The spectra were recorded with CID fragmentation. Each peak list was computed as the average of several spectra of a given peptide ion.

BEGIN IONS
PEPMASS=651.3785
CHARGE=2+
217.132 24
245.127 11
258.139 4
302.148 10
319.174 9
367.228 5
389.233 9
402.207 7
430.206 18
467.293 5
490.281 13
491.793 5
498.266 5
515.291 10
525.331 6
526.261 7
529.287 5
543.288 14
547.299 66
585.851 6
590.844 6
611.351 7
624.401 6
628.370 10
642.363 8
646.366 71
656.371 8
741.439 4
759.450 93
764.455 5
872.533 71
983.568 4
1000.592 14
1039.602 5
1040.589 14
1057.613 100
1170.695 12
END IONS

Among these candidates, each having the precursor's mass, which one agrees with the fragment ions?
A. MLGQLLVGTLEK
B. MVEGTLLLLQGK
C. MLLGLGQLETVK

Answer: A (MLGQLLVGTLEK). The matched b and y ions number 15 for A, 2 for B and 4 for C.

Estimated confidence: secure, 99%
Ions assigned:
1057.613 → y10
759.450 → y7
872.533 → y8
646.366 → y6
547.299 → y5
217.132 → a2
430.206 → b4
1000.592 → y9
1040.589 → y10-NH3
543.288 → b5
490.281 → y4
1170.695 → y11
245.127 → b2
628.370 → a6
515.291 → a5
302.148 → b3
389.233 → y3
642.363 → p-H2O^2
656.371 → b6
402.207 → a4
526.261 → b5-NH3
585.851 → y11^2
491.793 → y9-H2O^2
529.287 → y5-H2O
1039.602 → y10-H2O
983.568 → y9-NH3
741.439 → y7-H2O
258.139 → y2-H2O